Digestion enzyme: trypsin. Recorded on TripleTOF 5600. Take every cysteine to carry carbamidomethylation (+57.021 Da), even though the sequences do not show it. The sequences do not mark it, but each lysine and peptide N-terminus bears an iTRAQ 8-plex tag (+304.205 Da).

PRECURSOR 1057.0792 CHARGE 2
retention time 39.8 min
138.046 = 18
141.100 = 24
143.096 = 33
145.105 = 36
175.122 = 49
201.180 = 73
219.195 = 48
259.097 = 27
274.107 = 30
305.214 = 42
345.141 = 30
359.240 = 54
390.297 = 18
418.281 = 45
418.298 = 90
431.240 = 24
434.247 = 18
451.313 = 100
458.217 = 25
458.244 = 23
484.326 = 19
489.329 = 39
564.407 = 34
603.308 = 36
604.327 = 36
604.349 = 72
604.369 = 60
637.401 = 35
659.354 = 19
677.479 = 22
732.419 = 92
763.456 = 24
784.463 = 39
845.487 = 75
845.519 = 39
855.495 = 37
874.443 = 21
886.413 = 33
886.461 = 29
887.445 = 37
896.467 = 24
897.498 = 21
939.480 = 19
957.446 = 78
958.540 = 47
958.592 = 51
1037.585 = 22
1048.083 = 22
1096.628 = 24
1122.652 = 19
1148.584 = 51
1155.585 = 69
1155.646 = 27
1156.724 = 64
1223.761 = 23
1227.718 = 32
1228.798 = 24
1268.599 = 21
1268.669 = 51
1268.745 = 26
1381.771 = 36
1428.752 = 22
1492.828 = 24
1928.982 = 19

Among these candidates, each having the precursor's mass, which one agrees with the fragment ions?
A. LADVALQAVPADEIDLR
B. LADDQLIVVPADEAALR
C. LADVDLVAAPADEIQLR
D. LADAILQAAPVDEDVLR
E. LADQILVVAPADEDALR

Choose E, LADQILVVAPADEDALR.

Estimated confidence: very high
Fragment matches: b(4) at 732.42 | b(1) at 418.30 | y(9) at 957.45 | y(11) at 1155.59 | b(8) at 1156.72 | b(3) at 604.37 | y(3) at 359.24 | y(12) at 1268.67 | b(6) at 958.59 | y(1) at 175.12 | tag ion at 305.21 | b(5) at 845.52 | b(2) at 489.33 | y(5) at 603.31 | y(13) at 1381.77 | y(8) at 886.41 | b(9) at 1227.72 | b(12)-H2O at 1492.83 | precursor-H2O++ at 1048.08 | y(9)-H2O at 939.48 | a(1) at 390.30